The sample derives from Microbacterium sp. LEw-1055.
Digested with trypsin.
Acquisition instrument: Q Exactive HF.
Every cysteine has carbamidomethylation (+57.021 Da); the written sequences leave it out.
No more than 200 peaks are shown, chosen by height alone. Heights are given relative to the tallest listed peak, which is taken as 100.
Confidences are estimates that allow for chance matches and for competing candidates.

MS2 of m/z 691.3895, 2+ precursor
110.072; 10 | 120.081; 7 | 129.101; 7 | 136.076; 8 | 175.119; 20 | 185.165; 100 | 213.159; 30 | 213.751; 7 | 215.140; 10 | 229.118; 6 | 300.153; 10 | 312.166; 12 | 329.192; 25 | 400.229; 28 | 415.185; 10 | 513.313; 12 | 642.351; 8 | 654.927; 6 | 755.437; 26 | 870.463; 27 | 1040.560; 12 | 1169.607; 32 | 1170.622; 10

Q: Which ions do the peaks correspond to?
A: 175.119 [y(1)+] | 329.192 [y(3)+] | 400.229 [y(4)+] | 513.313 [y(5)+] | 642.351 [y(6)+] | 755.437 [y(7)+] | 870.463 [y(8)+] | 1040.560 [y(10)+] | 1169.607 [y(11)+] | 213.159 [b(2)+] | 312.166 [y(3)-NH3+] | 185.165 [a(2)+] | 229.118 [internal-LD] | 300.153 [internal-IEG]

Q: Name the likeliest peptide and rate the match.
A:
- VIEGLDLEIAPGR [confident, 99%]

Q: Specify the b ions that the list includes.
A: b2.

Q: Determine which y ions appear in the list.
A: y1, y3, y4, y5, y6, y7, y8, y10 and y11.